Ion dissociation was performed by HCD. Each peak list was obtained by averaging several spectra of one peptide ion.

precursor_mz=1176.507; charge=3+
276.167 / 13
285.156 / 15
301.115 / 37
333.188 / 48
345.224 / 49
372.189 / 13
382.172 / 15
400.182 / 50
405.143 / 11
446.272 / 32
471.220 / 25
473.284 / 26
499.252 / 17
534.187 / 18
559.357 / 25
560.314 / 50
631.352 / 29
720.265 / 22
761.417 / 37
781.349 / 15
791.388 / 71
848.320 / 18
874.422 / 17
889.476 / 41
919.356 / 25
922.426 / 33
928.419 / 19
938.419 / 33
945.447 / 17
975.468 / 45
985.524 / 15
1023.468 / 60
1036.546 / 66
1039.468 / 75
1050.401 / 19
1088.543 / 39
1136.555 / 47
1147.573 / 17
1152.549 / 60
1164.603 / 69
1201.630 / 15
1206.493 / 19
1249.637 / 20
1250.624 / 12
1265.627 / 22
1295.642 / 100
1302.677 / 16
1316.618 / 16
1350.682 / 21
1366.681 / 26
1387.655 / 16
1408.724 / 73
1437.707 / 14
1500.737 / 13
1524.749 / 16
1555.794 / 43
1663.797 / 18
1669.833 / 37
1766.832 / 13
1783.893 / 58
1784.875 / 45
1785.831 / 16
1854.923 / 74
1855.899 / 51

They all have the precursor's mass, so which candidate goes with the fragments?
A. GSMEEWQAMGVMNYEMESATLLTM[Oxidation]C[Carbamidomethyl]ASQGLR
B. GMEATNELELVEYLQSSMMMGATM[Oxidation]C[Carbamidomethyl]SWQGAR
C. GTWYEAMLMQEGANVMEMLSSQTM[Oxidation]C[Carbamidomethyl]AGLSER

Answer: A
The counts of b and y ions that match are 19 for A, 1 for B and 0 for C.

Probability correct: 98%
Interpreted peaks: 345.224 y3+ | 405.143 b4+ | 473.284 y4+ | 534.187 b5+ | 560.314 y5+ | 631.352 y6+ | 720.265 b6+ | 791.388 y7+ | 848.320 b7+ | 874.422 y8-CH4SO+ | 919.356 b8+ | 938.419 y8+ | 975.468 y9-CH4SO+ | 1039.468 y9+ | 1050.401 b9+ | 1088.543 y10-CH4SO+ | 1152.549 y10+ | 1201.630 y11-CH4SO+ | 1206.493 b11+ | 1265.627 y11+ | 1302.677 y12-CH4SO+ | 1366.681 y12+ | 1437.707 y13+ | 1524.749 y14+ | 1766.832 y16-H2O+